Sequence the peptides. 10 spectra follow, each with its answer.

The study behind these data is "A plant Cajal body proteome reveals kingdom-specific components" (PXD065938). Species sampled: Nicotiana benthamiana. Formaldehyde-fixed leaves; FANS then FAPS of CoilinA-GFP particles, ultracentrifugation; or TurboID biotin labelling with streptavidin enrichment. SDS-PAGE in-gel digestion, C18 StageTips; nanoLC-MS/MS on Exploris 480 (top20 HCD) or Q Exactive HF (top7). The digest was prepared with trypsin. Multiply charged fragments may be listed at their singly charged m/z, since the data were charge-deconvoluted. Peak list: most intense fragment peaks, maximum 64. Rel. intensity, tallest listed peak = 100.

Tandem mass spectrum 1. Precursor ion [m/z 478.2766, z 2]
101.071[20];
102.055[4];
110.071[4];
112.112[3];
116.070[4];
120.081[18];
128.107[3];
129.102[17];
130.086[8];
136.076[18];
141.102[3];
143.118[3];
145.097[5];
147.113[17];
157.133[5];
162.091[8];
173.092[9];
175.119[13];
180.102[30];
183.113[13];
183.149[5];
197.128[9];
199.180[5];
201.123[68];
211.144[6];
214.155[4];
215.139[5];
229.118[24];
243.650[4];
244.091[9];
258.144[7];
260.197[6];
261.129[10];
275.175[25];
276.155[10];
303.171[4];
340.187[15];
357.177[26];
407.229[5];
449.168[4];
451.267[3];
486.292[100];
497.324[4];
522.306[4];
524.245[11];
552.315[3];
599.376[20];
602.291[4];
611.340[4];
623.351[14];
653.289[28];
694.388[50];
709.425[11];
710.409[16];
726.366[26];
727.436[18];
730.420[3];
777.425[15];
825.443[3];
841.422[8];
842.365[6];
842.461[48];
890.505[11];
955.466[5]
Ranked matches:
1) LDQIPLEK	high
Explained peaks: 101.071 (imm. Q), 102.055 (imm. E), 129.102 (y1-H2O), 130.086 (y1-NH3), 147.113 (y1), 183.149 (int(IP-CO)), 201.123 (a2), 211.144 (int(IP)), 229.118 (b2), 243.650 (y4^2+), 244.091 (int(DQ)), 258.144 (y2-H2O), 276.155 (y2), 340.187 (int(PLE)), 357.177 (b3), 486.292 (y4), 599.376 (y5), 709.425 (y6-H2O), 710.409 (y6-NH3), 727.436 (y6), 842.461 (y7)

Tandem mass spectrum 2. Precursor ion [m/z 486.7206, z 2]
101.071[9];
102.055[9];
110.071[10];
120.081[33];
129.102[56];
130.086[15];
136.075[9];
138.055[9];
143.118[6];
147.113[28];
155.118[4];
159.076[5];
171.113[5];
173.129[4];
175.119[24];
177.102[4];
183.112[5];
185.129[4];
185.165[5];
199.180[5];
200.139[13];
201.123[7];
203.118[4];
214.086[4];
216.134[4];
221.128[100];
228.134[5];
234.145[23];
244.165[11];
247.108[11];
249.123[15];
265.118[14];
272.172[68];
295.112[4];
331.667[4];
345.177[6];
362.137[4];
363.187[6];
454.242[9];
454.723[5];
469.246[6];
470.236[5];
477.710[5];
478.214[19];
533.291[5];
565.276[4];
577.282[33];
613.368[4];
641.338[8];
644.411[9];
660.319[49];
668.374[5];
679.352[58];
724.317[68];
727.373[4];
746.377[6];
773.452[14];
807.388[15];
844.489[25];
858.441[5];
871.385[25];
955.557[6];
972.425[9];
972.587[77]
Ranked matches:
1) TFM(ox)VDESK	high
Explained peaks: 102.055 (imm. E), 120.081 (imm. F), 129.102 (y1-H2O), 130.086 (y1-NH3), 147.113 (y1), 216.134 (y2-H2O), 221.128 (a2), 234.145 (y2), 249.123 (b2), 345.177 (y3-H2O), 362.137 (int(M(ox)VD)), 363.187 (y3), 454.723 (precursor-CH4SO^2+), 478.214 (y4), 577.282 (y5), 660.319 (y6-CH4SO), 724.317 (y6), 807.388 (y7-CH4SO), 871.385 (y7)

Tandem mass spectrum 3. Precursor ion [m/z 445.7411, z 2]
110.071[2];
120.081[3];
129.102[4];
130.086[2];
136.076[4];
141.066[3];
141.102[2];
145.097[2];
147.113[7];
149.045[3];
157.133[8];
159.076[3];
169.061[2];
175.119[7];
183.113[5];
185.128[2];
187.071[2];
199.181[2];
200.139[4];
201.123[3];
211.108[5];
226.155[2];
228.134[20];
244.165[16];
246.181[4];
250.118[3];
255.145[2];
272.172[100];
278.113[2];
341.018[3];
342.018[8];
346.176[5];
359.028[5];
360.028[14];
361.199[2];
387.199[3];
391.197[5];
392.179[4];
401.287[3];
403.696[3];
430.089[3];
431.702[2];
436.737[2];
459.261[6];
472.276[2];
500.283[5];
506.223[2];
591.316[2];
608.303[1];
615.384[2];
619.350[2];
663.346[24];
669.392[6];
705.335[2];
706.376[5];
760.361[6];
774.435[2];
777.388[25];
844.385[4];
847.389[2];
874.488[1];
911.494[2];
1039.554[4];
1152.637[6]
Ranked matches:
1) INYLDPR	high
Explained peaks: 136.076 (imm. Y), 175.119 (y1), 200.139 (a2), 211.108 (b2-NH3), 228.134 (b2), 250.118 (int(NY-CO)), 255.145 (y2-NH3), 272.172 (y2), 278.113 (int(NY)), 387.199 (y3), 391.197 (b3), 392.179 (int(YLD)), 436.737 (precursor-H2O^2+), 500.283 (y4), 506.223 (int(NYLD)), 663.346 (y5), 760.361 (y6-NH3), 777.388 (y6)

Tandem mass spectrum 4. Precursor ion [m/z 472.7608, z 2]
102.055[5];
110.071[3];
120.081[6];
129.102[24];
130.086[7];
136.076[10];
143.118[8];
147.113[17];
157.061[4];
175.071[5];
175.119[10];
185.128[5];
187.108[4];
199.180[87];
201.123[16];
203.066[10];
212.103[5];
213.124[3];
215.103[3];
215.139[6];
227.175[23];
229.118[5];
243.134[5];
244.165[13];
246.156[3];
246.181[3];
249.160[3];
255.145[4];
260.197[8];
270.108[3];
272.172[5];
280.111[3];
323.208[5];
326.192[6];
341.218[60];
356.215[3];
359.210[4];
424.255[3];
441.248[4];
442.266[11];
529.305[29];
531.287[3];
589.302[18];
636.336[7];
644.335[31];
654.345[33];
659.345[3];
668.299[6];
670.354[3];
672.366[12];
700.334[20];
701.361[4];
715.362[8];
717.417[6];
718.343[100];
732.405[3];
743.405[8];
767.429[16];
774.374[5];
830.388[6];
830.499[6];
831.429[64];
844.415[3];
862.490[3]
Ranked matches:
1) LLEM(ox)TPPK	high
Explained peaks: 102.055 (imm. E), 129.102 (y1-H2O), 130.086 (y1-NH3), 147.113 (y1), 199.180 (a2), 213.124 (y4-NH3^2+), 215.139 (int(LE-CO)), 227.175 (b2), 243.134 (int(LE)), 244.165 (y2), 323.208 (y3-H2O), 341.218 (y3), 356.215 (b3), 424.255 (y4-H2O), 442.266 (y4), 589.302 (y5), 654.345 (y6-CH4SO), 700.334 (y6-H2O), 718.343 (y6), 767.429 (y7-CH4SO), 831.429 (y7)

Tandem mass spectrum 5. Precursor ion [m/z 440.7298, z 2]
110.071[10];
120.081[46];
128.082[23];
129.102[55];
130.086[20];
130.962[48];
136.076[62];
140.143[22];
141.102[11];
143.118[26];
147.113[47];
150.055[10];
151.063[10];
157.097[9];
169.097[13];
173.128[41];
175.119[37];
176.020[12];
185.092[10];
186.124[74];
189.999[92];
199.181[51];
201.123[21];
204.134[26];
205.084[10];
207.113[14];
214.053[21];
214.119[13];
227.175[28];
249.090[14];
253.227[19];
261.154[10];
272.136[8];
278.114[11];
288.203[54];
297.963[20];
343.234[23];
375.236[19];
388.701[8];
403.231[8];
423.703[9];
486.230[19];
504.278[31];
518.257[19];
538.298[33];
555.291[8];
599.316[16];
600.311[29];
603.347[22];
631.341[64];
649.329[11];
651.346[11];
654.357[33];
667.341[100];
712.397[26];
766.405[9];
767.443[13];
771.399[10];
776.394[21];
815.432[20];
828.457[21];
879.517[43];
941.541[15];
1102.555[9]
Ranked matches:
1) NVEYSLR	high
Explained peaks: 136.076 (imm. Y), 175.119 (y1), 186.124 (a2), 214.119 (b2), 288.203 (y2), 375.236 (y3), 538.298 (y4), 649.329 (y5-H2O), 667.341 (y5), 766.405 (y6)

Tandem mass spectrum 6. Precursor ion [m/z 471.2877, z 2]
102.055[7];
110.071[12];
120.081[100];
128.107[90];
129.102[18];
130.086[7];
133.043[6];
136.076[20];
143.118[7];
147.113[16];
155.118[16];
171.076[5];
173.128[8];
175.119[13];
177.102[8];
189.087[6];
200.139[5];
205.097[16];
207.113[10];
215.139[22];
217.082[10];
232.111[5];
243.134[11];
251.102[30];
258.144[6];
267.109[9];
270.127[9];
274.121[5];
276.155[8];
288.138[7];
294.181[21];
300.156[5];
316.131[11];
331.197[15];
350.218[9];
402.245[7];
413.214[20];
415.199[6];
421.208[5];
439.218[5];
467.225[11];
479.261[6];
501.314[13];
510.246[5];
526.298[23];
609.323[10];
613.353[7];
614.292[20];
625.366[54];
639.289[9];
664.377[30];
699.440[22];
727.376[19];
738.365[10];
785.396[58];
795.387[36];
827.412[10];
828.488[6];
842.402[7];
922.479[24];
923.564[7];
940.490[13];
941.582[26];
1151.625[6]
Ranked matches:
1) LEGVVLPSK	fairly high
Explained peaks: 102.055 (imm. E), 129.102 (y1-H2O), 130.086 (y1-NH3), 147.113 (y1), 215.139 (a2), 243.134 (b2), 300.156 (b3), 331.197 (y3), 699.440 (y7), 828.488 (y8)

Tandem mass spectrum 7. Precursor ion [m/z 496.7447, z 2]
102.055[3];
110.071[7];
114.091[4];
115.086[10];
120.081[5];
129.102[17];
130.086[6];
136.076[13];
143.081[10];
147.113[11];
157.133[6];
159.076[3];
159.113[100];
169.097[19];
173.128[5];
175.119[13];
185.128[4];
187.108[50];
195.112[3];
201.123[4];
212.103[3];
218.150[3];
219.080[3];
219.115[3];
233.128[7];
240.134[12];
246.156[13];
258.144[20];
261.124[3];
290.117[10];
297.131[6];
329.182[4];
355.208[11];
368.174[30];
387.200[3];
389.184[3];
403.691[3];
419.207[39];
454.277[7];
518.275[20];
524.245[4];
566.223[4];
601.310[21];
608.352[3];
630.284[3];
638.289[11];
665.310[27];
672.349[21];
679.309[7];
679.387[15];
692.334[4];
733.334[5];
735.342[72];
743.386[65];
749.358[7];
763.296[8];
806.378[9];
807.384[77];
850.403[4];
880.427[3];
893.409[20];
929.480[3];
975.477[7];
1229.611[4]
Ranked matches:
1) VSAPNYDAR	high
Explained peaks: 136.076 (imm. Y), 159.076 (int(SA)), 159.113 (a2), 169.097 (b2-H2O), 175.119 (y1), 187.108 (b2), 212.103 (int(PN)), 240.134 (b3-H2O), 246.156 (y2), 258.144 (b3), 368.174 (y6^2+), 403.691 (y7^2+), 524.245 (y4), 638.289 (y5), 735.342 (y6), 806.378 (y7), 893.409 (y8)

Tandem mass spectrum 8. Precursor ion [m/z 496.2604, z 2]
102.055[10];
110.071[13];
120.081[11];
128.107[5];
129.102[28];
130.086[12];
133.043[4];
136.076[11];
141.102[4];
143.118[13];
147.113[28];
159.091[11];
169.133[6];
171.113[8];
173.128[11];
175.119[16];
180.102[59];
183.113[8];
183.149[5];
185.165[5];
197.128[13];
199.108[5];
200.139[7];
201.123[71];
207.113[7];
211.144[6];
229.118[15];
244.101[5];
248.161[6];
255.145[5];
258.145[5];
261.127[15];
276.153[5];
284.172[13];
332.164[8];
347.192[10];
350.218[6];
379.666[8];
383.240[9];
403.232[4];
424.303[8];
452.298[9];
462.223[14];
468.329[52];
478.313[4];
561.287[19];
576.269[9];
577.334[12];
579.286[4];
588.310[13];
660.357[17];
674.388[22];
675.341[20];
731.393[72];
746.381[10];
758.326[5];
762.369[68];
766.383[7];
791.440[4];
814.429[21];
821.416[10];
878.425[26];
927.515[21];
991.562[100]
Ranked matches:
1) LM(ox)AVVDAEK	high
Explained peaks: 102.055 (imm. E), 129.102 (y1-H2O), 130.086 (y1-NH3), 147.113 (y1), 197.128 (b2-CH4SO), 258.145 (y2-H2O), 261.127 (b2), 276.153 (y2), 332.164 (b3), 347.192 (y3), 462.223 (y4), 561.287 (y5), 660.357 (y6), 731.393 (y7), 814.429 (y8-CH4SO), 878.425 (y8)

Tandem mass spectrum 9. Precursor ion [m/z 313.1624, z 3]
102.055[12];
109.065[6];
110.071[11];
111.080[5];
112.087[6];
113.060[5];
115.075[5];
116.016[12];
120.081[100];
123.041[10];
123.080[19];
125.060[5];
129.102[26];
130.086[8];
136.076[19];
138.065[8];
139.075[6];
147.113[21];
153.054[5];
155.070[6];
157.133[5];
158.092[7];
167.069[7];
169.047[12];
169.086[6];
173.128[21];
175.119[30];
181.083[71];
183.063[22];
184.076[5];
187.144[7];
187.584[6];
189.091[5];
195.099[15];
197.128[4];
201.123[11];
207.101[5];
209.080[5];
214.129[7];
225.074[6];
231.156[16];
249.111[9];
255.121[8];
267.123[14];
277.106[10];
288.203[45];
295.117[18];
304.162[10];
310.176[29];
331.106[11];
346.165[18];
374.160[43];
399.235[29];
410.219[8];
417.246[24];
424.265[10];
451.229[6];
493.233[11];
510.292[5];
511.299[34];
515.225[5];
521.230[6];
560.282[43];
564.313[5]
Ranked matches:
1) RGC(cam)FEIR	fairly high
Explained peaks: 102.055 (imm. E), 112.087 (imm. R-NH3), 120.081 (imm. F), 158.092 (y1-NH3), 175.119 (y1), 187.584 (b3^2+), 214.129 (b2), 288.203 (y2), 346.165 (a3), 374.160 (b3), 399.235 (y3-H2O), 417.246 (y3), 493.233 (a4), 521.230 (b4), 564.313 (y4)

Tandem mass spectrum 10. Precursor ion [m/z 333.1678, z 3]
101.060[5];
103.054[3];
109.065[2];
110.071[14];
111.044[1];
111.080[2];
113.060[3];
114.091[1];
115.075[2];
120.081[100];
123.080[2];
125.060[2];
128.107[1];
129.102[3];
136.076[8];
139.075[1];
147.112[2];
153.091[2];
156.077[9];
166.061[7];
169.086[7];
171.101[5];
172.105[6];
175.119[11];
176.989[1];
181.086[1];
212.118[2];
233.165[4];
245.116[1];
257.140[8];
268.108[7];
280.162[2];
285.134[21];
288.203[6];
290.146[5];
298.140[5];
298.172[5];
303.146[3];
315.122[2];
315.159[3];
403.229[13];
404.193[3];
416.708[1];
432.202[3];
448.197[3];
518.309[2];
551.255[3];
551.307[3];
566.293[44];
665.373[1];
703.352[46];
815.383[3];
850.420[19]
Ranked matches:
1) FFHYLDR	high
Explained peaks: 110.071 (imm. H), 120.081 (imm. F), 136.076 (imm. Y), 175.119 (y1), 257.140 (int(FH-CO)), 285.134 (int(FH)), 290.146 (y2), 298.140 (b4^2+), 403.229 (y3), 416.708 (y6-H2O^2+), 432.202 (b3), 448.197 (int(FHY)), 566.293 (y4), 703.352 (y5), 850.420 (y6)